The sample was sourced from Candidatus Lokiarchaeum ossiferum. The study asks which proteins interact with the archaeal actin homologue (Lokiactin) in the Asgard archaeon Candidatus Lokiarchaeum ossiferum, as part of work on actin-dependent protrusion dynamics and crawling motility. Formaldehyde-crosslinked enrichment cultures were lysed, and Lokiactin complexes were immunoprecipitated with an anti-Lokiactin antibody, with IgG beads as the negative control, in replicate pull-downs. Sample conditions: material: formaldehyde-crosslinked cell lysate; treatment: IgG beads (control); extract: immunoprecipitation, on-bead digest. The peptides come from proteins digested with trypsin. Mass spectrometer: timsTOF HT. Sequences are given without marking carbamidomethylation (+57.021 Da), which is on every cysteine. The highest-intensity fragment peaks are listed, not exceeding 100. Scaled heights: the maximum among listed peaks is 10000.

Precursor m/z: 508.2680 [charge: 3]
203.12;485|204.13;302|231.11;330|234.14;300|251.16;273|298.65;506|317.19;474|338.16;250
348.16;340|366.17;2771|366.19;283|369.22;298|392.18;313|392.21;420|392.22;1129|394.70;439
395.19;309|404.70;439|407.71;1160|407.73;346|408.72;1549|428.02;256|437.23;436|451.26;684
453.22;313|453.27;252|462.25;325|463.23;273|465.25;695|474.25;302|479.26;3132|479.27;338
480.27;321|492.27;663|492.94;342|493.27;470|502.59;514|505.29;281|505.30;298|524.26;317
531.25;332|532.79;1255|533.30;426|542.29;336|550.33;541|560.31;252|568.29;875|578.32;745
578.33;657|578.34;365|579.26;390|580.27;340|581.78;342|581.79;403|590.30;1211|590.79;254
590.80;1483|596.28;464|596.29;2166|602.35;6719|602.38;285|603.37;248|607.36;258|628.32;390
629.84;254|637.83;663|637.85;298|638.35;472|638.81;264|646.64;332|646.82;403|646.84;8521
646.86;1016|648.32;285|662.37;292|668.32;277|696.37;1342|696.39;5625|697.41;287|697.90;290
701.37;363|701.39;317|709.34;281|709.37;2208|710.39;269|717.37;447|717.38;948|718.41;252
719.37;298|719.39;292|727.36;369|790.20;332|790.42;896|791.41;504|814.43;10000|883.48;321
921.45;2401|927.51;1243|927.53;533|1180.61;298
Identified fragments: a2 (203.12); b2 (231.11); y2 (234.14); b5^2 (298.65); int(IDH) (366.17); y4 (392.22); y8^2 (407.71); int(DHLP) (463.23); int(VIDH) (465.25); int(IDHL) (479.26); precursor-NH3^3 (502.59); y5 (505.30); y10^2 (532.79); a5 (568.29); y11-NH3^2 (581.79); y11^2 (590.30); y11^2 M+1 (590.80); b5 (596.29); y6 (602.35); y12-H2O^2 (637.85); y12^2 (646.84); y13^2 (696.37); b6 (709.37); y7 (717.38); y8 (814.43); b8 (921.45); y9 (927.51)
Best hit: MVIDHLPDPITGSK (confident)
Modified residues: none
Formula: C67H111N17O21S
Calculated monoisotopic mass: 1521.7861 Da
Intensity explained: 61%
Cleavages seen: 11 of 13
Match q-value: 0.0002
Species: Candidatus Lokiarchaeum